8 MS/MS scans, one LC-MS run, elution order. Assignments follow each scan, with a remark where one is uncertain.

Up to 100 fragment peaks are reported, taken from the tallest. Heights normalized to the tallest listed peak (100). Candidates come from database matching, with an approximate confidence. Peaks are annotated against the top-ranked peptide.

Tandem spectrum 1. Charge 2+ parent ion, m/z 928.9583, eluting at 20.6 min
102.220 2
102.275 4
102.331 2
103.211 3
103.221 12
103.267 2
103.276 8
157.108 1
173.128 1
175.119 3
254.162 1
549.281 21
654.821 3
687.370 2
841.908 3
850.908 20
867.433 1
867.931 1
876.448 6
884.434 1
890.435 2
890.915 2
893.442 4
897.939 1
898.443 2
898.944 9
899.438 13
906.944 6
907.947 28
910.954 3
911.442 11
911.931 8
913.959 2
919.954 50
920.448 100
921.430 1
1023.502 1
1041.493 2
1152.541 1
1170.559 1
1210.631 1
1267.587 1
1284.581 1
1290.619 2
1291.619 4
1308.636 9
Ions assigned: y1 175.119, y4 549.281, y8 1041.493, y9 1170.559, y10 1284.581, y13²⁺ 850.908, b2 254.162, b5 687.370, b10 1308.636, b10²⁺ 654.821, b13²⁺ 841.908, y1-H2O 157.108, y8-H2O 1023.502, y9-H2O 1152.541, b7-H2O 899.438, b10-H2O 1290.619, b10-NH3 1291.619, parent-H2O²⁺ 919.954, parent-NH3²⁺ 920.448
Call: RPYRNETYLDLC[Propionamide]SR
Estimated confidence: 70%
Measured neutral mass: 1855.902 Da

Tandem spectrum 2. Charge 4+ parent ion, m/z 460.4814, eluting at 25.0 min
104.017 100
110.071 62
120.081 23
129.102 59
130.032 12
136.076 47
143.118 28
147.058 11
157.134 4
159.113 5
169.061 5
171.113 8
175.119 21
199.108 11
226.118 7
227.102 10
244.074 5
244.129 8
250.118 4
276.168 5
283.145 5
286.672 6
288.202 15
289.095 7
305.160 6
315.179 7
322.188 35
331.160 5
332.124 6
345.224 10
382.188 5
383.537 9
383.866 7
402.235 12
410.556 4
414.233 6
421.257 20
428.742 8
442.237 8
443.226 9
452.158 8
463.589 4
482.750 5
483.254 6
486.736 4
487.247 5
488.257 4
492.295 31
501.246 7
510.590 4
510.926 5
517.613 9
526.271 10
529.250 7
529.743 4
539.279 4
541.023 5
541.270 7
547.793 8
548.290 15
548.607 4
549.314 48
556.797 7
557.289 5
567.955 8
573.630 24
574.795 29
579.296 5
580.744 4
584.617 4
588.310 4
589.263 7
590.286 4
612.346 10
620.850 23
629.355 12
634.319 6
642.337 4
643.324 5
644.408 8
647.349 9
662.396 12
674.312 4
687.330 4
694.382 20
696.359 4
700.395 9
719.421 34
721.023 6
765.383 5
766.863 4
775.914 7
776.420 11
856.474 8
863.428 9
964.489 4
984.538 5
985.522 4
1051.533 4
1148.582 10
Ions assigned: y1 175.119, y2 322.188, y3 421.257, y4 492.295, y5 549.314, y6 662.396, y7 719.421, y8 856.474, y8²⁺ 428.742, y9 984.538, y10²⁺ 556.797, y11²⁺ 620.850, y11³⁺ 414.233, y12²⁺ 694.382, y13²⁺ 775.914, y13³⁺ 517.613, b2 289.095, b3 452.158, b9²⁺ 589.263, b11²⁺ 674.312, y2-NH3 305.160, y10-NH3²⁺ 548.290, b9-NH3²⁺ 580.744, a1 147.058, int GL-CO 143.118, int GL 171.113, int FK 276.168, H immonium 110.071, F immonium 120.081, Y immonium 136.076, y13²⁺+i 776.420
Call: C[Propionamide]NYFKQQHGLGAVFR
Estimated confidence: 75%
Measured neutral mass: 1837.896 Da

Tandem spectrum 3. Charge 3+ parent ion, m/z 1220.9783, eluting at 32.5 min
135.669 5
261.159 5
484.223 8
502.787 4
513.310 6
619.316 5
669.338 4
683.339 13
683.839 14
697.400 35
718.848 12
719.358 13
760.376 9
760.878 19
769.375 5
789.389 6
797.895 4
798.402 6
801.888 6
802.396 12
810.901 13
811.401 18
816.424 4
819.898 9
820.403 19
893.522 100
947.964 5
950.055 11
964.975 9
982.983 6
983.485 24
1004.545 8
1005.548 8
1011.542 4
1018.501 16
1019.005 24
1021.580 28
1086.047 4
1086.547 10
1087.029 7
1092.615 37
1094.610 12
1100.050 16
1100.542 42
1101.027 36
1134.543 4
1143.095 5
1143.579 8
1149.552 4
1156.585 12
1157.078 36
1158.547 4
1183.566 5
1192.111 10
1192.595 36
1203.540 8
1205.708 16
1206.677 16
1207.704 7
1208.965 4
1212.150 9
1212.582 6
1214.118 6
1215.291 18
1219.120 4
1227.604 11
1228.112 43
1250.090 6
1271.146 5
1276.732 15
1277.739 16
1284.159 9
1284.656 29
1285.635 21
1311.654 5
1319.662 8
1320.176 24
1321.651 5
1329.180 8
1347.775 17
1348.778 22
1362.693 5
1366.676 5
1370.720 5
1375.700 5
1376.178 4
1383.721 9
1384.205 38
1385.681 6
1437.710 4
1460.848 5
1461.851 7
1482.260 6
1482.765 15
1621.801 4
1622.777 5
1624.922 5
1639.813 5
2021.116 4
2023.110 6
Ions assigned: y5 513.310, y7 697.400, y9 893.522, y10 1021.580, y11 1092.615, y12 1205.708, y13 1276.732, y14 1347.775, y15 1460.848, y21 2021.116, y25²⁺ 1212.150, b10 1100.542, b11²⁺ 619.316, b12 1366.676, b12²⁺ 683.839, b13 1437.710, b13²⁺ 719.358, b15 1639.813, b15²⁺ 820.403, b18²⁺ 947.964, b19²⁺ 983.485, b20²⁺ 1019.005, b22²⁺ 1157.078, b23²⁺ 1192.595, b24²⁺ 1228.112, b25²⁺ 1284.656, b26²⁺ 1320.176, b27²⁺ 1384.205, b29²⁺ 1482.260, y10-NH3 1004.545, y10-NH3²⁺ 502.787, b14-H2O²⁺ 760.878, b15-H2O 1621.801, b15-NH3 1622.777, b15-H2O²⁺ 811.401, b23-H2O²⁺ 1183.566, b24-H2O²⁺ 1219.120, b26-NH3²⁺ 1311.654, b27-NH3²⁺ 1375.700, y10-NH3+i 1005.548, y13+i 1277.739, y14+i 1348.778, y15+i 1461.851, b29²⁺+i 1482.765
Call: HFRATLN[Deamidated]GTTHEATTPTGAAYIAALAQPVPSPLAGR selected as M+1
Estimated confidence: 80%
Could also be: HFRATLNGTTHEATTPTGAAYIAALAQPVPSPLAGR selected as M+2 (confidence 10%)
Deamidation and a 13C precursor both add about 1 Da.
Measured neutral mass: 3659.913 Da (M+1 peak)

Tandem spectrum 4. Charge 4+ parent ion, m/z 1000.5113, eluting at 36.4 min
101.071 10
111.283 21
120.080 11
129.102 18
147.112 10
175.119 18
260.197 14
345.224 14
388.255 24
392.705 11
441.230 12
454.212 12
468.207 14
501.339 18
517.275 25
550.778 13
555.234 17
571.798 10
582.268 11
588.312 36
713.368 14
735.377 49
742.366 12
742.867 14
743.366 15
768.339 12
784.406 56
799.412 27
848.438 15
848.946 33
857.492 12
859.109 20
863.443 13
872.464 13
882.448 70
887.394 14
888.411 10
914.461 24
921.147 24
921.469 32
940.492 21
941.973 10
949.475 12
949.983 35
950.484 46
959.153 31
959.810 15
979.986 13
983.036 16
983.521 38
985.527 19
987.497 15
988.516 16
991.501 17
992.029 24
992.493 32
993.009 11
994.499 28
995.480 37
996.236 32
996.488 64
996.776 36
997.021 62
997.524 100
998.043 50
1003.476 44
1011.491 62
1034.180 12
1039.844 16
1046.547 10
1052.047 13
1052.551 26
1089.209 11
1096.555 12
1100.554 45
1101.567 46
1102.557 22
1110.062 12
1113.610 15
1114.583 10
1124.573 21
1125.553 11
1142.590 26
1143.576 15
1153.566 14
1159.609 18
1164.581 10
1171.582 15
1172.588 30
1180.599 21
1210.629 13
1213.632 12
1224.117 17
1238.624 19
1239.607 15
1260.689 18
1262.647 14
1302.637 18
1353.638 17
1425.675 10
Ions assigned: y1 175.119, y3 345.224, y5 517.275, y6 588.312, y7 735.377, y8 882.448, y9 1011.491, y10 1124.573, y11 1238.624, y12 1353.638, y18²⁺ 1003.476, y28³⁺ 1039.844, b6 713.368, b7 784.406, b7²⁺ 392.705, b8²⁺ 441.230, b11 1180.599, b17²⁺ 940.492, b18²⁺ 997.021, b21²⁺ 1159.609, b8-H2O 863.443, b14-H2O²⁺ 742.366, b14-NH3²⁺ 742.867, b18-NH3²⁺ 988.516, int PPMQ 454.212, int PPMQQ 582.268, Q immonium 101.071, F immonium 120.080, b14-NH3²⁺+i 743.366, b18²⁺+i 997.524
Call: NRVSQQAPLADGTYKIHIPPMQQADNLEFFAGDAVR selected as M+1
Estimated confidence: 98%
Mods: none; Monoisotopic mass: 3996.9905 Da; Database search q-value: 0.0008; Measured neutral mass: 3998.016 Da (M+1 peak)

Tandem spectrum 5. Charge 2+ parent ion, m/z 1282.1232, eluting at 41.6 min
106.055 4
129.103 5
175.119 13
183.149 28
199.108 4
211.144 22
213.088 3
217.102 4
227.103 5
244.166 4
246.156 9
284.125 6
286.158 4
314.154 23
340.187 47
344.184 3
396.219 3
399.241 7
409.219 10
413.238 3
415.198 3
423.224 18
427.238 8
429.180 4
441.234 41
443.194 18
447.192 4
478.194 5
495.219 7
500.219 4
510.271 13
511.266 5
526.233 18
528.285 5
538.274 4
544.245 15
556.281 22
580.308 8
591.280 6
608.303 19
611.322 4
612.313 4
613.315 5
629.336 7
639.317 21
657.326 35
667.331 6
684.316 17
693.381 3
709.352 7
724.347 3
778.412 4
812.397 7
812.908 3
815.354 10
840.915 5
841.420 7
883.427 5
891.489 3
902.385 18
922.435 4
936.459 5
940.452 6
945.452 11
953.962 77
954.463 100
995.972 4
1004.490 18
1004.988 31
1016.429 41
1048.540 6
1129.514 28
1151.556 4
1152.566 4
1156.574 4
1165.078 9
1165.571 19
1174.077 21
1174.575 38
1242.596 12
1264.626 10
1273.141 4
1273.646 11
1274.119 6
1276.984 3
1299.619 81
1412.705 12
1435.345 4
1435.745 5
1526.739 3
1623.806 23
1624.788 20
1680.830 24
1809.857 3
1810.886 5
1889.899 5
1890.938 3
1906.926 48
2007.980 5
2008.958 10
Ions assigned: y1 175.119, y2 246.156, y3 409.219, y4 510.271, y5 684.316, y6 815.354, y7 902.385, y8 1016.429, y9 1129.514, y10 1242.596, y11 1299.619, y12 1412.705, y13 1526.739, y14 1623.806, y14²⁺ 812.397, y15 1680.830, y15²⁺ 840.915, y16 1809.857, y17 1906.926, y17²⁺ 953.962, y18 2007.980, y18²⁺ 1004.490, y21²⁺ 1174.077, b2 217.102, b3 314.154, b4 427.238, b5 556.281, b6 657.326, b8 883.427, b9 940.452, b11 1151.556, b12 1264.626, y17-NH3 1889.899, y17-NH3²⁺ 945.452, y18-NH3²⁺ 995.972, y21-H2O²⁺ 1165.078, y21-NH3²⁺ 1165.571, b5-H2O 538.274, b6-H2O 639.317, b9-H2O 922.435, a3 286.158, a4 399.241, a5 528.285, a6 629.336, int PI-CO 183.149, int TP 199.108, int PI 211.144, int PE 227.103, int PEG 284.125, int PIE 340.187, int IET 344.184, int PIET 441.234, int CPIE 443.194, int PEGPN 495.219, int PEGPNI 608.303, int PIETPE 667.331, y15²⁺+i 841.420, y17²⁺+i 954.463, y18²⁺+i 1004.988, b11+i 1152.566, y21²⁺+i 1174.575
Call: ICPIETPEGPNIGLINSMC[Propionamide]TYAR
Estimated confidence: 90%
Mods: propionamide on C19; Monoisotopic mass: 2562.2281 Da; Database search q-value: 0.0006; Measured neutral mass: 2562.232 Da

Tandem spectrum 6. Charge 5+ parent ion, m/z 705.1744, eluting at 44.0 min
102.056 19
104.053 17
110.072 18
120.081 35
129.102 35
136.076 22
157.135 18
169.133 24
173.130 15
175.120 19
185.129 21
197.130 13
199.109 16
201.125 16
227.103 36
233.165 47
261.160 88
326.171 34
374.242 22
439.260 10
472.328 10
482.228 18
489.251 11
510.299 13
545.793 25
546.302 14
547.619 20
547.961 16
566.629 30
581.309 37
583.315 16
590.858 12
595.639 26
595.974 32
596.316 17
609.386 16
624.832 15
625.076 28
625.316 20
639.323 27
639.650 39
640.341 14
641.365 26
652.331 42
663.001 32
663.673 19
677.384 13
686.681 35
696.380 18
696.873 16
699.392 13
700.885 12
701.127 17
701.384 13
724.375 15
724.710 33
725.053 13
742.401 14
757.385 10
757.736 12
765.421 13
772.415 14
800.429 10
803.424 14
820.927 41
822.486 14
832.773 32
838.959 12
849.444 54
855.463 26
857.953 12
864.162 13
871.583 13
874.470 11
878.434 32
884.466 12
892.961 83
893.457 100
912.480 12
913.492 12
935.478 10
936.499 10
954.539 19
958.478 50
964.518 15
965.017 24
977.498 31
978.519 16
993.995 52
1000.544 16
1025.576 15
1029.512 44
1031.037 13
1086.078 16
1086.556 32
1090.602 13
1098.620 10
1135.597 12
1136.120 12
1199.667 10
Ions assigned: y1 175.120, y12²⁺ 641.365, y14²⁺ 772.415, y15²⁺ 820.927, y15³⁺ 547.619, y16²⁺ 849.444, y16³⁺ 566.629, y17²⁺ 892.961, y17³⁺ 595.639, y18²⁺ 958.478, y18³⁺ 639.323, y19²⁺ 993.995, y19³⁺ 663.001, y20²⁺ 1029.512, y20³⁺ 686.681, y21³⁺ 724.375, y22²⁺ 1135.597, y22³⁺ 757.385, y24³⁺ 832.773, b2 261.160, b3 374.242, b8 855.463, b9 954.539, b10 1025.576, y7-NH3 699.392, b5-H2O 510.299, a2 233.165, int LA-CO 157.135, int LA 185.129, int PT 199.109, int PE 227.103, int PEV 326.171, int PEVL 439.260, int MGHR 482.228, E immonium 102.056, M immonium 104.053, H immonium 110.072, F immonium 120.081, y17³⁺+i 595.974, y21³⁺+i 724.710, y17²⁺+i 893.457
Call: LFIPGPTEVAPEVLAAMSGPMMGHRSKAASALQR selected as M+1
Estimated confidence: 90%
Mods: none; Monoisotopic mass: 3519.8153 Da; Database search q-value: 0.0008; Measured neutral mass: 3520.836 Da (M+1 peak)

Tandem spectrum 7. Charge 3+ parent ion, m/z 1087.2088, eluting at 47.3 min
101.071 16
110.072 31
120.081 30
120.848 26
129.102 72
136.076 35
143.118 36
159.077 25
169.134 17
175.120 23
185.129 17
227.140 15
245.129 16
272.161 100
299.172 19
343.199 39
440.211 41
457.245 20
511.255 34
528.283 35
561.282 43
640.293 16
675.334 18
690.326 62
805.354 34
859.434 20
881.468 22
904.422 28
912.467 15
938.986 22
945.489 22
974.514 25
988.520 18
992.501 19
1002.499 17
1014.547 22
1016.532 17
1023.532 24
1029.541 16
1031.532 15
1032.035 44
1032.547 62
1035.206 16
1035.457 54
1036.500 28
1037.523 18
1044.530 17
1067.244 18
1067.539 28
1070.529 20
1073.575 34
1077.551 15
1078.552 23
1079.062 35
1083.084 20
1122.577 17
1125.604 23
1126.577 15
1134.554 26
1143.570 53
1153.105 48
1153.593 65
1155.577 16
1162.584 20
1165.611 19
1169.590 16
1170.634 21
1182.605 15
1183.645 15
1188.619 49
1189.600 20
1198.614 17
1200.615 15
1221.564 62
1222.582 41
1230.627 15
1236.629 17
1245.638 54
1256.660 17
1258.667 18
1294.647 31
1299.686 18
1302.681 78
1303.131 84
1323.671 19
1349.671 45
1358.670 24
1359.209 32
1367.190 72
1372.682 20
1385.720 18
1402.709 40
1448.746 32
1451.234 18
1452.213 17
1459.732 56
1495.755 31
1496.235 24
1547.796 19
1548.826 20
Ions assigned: -
Call: no peptide assigned
Measured neutral mass: 3258.605 Da

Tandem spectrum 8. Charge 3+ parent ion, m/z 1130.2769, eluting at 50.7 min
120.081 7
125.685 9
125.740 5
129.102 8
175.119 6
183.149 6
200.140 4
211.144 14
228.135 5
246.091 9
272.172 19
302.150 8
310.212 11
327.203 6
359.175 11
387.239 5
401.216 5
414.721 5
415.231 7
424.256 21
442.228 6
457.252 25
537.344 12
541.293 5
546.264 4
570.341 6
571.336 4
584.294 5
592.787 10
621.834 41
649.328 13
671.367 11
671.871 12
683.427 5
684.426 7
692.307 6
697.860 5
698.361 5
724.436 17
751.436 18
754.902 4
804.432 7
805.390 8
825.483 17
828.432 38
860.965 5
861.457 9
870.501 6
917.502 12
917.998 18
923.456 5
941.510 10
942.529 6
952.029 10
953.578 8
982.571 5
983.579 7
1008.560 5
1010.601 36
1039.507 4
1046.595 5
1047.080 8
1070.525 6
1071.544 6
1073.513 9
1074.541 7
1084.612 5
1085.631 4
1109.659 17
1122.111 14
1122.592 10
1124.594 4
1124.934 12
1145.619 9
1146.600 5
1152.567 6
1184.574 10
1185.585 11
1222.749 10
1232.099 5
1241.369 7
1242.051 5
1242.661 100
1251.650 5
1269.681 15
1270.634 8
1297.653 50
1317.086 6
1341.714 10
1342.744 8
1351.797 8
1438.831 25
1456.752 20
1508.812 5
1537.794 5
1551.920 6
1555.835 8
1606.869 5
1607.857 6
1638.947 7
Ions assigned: y1 175.119, y4 546.264, y7 828.432, y7²⁺ 414.721, y8 941.510, y10 1145.619, y11 1242.661, y11²⁺ 621.834, y12 1341.714, y12²⁺ 671.367, y13 1456.752, y14 1555.835, y19²⁺ 1046.595, b7 923.456, b8 1070.525, b9 1184.574, b9²⁺ 592.787, b10 1297.653, b10²⁺ 649.328, b11²⁺ 697.860, b13 1606.869, b14²⁺ 860.965, b15²⁺ 917.502, b19²⁺ 1122.592, b28²⁺ 1607.857, y9-NH3 1071.544, y14-H2O 1537.794, parent-NH3³⁺ 1124.594, int PGF 302.150, int PLV 310.212, int LVN 327.203, int VPGF 401.216, int PLVN 424.256, int NLVD 442.228, int PLVNL 537.344, F immonium 120.081, y12²⁺+i 671.871, b11²⁺+i 698.361, b15²⁺+i 917.998, parent-NH3³⁺+i 1124.934, b9+i 1185.585
Call: FIRFC[Propionamide]NAFNIPLVNLVDVPGFLPGKNQER
Estimated confidence: 65%
Measured neutral mass: 3387.809 Da

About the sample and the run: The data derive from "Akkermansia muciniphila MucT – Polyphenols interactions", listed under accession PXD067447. The sample under study is from Akkermansia muciniphila ATCC BAA-835. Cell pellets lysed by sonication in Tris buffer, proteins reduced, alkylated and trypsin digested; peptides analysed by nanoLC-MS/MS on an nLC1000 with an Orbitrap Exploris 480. Protease for the digest: trypsin. Fragment spectra were generated by HCD and measured on Orbitrap Exploris 480.